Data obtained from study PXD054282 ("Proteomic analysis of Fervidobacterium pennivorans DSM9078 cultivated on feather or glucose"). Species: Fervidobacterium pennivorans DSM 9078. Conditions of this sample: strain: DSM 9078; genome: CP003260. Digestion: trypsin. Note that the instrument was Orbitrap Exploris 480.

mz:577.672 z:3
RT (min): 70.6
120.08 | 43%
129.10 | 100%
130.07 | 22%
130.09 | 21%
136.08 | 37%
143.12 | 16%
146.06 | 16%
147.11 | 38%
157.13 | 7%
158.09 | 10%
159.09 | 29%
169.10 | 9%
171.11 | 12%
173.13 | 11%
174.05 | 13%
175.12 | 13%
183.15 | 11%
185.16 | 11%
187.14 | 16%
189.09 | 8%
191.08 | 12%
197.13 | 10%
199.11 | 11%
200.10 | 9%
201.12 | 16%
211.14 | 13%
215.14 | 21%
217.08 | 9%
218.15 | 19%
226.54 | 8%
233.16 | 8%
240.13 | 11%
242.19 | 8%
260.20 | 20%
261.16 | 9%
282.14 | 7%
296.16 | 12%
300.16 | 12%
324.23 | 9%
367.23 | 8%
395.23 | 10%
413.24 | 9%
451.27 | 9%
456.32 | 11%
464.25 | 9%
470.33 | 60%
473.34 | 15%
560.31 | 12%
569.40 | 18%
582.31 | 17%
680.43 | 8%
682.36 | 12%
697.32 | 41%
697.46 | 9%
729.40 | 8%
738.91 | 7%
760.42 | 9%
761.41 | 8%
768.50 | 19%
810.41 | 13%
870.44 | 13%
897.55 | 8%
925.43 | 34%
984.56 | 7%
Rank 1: KITIW[+3.9949]TSEAQVPILK
P(correct): 85%
Alternatives: none in contention
Mods: oxidation to kynurenine on W5 | Monoisotopic mass: 1729.9978 Da | Matched intensity: 36% | Bond coverage: 10 of 14 | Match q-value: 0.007 | Organism: Fervidobacterium pennivorans | Precursor neutral mass: 1729.994 Da
Fragment matches: {"147.11": "y1", "260.20": "y2", "187.14": "y3(2+)", "470.33": "y4", "569.40": "y5", "697.46": "y6", "768.50": "y7", "897.55": "y8", "242.19": "b2", "456.32": "b4", "129.10": "y1-18", "130.09": "y1-17", "680.43": "y6-17", "324.23": "internal PIL", "159.09": "imm(W)"}